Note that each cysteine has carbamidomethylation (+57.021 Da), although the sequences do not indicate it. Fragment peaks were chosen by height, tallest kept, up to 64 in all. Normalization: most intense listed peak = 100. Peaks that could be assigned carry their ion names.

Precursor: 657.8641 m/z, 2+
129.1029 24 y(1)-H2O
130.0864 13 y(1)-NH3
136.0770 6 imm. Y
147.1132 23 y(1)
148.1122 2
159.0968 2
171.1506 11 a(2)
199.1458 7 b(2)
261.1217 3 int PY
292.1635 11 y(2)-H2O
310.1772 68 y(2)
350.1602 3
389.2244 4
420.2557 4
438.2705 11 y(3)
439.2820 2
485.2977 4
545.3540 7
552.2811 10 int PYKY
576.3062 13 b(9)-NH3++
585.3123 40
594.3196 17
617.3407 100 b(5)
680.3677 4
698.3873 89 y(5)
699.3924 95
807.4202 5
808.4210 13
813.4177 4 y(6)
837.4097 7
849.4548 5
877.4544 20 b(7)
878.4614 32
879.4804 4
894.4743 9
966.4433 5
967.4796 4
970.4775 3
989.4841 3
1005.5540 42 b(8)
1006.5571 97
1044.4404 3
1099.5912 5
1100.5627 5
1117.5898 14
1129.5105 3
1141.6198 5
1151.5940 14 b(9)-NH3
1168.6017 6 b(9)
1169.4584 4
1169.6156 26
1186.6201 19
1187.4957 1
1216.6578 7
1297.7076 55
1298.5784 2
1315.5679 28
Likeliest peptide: VVFRDPYKYK - very strong, 99%
Elemental formula: C64H95N15O15
Theoretical neutral mass: 1313.7132 Da
Error: +0.3 ppm
Share of listed intensity explained: 46%
Bonds covered: 6 of 9
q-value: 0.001
Residues the ladder does not order: F3-R4, P6-Y7

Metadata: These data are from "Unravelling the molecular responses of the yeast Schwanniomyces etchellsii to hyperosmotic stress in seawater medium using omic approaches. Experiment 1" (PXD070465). Conditions of this sample: organism: Schwanniomyces etchellsii; strain: CECT 11406; material: yeast cells. The sample was digested using trypsin. MS/MS acquired on TripleTOF 6600+.